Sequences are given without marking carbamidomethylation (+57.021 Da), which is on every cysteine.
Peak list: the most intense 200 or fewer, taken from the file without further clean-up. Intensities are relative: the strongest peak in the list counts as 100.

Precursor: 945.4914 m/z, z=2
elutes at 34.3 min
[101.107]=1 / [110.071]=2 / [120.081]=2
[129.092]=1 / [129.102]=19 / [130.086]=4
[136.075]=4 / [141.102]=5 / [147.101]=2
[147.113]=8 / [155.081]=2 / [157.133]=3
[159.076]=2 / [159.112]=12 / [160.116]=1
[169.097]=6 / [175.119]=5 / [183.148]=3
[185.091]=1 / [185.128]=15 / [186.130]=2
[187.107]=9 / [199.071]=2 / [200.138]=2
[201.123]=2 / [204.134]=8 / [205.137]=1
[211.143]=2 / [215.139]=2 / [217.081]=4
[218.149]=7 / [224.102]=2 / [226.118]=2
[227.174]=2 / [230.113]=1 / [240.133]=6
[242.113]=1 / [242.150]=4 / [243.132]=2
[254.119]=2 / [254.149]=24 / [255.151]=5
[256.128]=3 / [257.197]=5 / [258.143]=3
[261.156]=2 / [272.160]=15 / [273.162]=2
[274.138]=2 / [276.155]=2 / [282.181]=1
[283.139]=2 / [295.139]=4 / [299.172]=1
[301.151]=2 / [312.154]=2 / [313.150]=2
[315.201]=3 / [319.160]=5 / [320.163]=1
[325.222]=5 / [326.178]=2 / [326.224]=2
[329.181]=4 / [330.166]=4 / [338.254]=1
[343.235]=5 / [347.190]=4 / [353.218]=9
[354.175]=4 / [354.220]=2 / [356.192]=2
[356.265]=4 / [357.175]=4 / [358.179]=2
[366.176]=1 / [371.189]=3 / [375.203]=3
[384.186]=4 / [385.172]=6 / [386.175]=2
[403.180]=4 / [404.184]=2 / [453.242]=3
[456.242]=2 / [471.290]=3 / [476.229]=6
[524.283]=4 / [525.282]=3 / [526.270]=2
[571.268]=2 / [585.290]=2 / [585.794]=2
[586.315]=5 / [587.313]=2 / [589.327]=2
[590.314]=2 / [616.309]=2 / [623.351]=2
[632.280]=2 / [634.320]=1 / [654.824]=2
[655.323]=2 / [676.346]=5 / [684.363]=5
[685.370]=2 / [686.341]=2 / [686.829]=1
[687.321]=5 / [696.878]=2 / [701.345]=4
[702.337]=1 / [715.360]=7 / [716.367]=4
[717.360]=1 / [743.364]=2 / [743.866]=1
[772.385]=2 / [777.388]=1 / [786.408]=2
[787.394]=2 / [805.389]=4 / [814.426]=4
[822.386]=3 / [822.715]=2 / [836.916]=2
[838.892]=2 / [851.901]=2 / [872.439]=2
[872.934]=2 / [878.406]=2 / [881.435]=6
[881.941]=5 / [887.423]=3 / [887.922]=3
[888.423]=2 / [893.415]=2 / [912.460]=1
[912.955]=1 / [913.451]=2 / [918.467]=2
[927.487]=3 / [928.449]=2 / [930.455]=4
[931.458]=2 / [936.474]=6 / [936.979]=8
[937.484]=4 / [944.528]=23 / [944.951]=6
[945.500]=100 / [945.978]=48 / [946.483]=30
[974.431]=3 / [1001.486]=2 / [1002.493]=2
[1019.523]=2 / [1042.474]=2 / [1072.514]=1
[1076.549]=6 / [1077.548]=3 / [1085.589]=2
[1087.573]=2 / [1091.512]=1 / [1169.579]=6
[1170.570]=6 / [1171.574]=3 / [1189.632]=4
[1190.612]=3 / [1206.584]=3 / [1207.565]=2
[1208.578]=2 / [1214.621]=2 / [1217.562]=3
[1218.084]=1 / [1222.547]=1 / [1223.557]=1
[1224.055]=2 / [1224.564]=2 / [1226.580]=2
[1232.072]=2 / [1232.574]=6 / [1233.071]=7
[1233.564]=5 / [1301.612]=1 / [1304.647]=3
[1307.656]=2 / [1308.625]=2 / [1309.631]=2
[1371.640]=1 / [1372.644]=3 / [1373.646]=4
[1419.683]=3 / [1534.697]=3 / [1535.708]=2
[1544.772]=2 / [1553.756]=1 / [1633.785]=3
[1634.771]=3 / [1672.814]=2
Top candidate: KKVDDDLGTIESLEEAK
Match confidence: 0.99
Also possible: none close
PTMs: none; Monoisotopic mass: 1888.9630 Da; Precursor mass error: +2.8 ppm; Intensity explained: 26%; Cleavages seen: 16 of 16; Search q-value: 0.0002; Neutral mass: 1888.968 Da; Order not fixed by the main ion series: none
Fragment annotation: 101.107 (a1), 129.102 (y1-H2O), 130.086 (y1-NH3), 147.113 (y1), 200.138 (y2-H2O), 201.123 (y2-NH3), 218.149 (y2), 254.149 (int(LGT-H2O)), 255.151 (int(LGT-H2O) iso1), 257.197 (b2), 272.160 (int(LGT)), 273.162 (int(LGT) iso1), 329.181 (y3-H2O), 330.166 (y3-NH3), 338.254 (b3-H2O), 347.190 (y3), 356.265 (b3), 471.290 (b4), 476.229 (y4), 586.315 (b5), 589.327 (y5), 676.346 (y6), 701.345 (b6), 772.385 (b14(2+)), 805.389 (y7), 814.426 (b7), 836.916 (b15(2+)), 872.439 (b16(2+)), 872.934 (y16-NH3(2+)), 881.435 (y16(2+)), 881.941 (y16(2+) iso1), 918.467 (y8), 936.474 (precursor-H2O(2+)), 936.979 (precursor-NH3(2+)), 937.484 (precursor-NH3(2+) iso1), 1019.523 (y9), 1076.549 (y10), 1077.548 (y10 iso1), 1085.589 (b10), 1189.632 (y11), 1214.621 (b11), 1304.647 (y12), 1419.683 (y13), 1534.697 (y14), 1535.708 (y14 iso1), 1633.785 (y15), 1672.814 (b15)

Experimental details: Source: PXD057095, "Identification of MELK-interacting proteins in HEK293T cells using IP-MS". This sample is of Homo sapiens origin. Conditions of this sample: strain: HEK293T; material: cell lysate; extract: anti-FLAG immunoprecipitate, 3×FLAG peptide eluate; time: 48 h after transfection. Digest: trypsin. How were the spectra acquired? On Q Exactive HF, using HCD.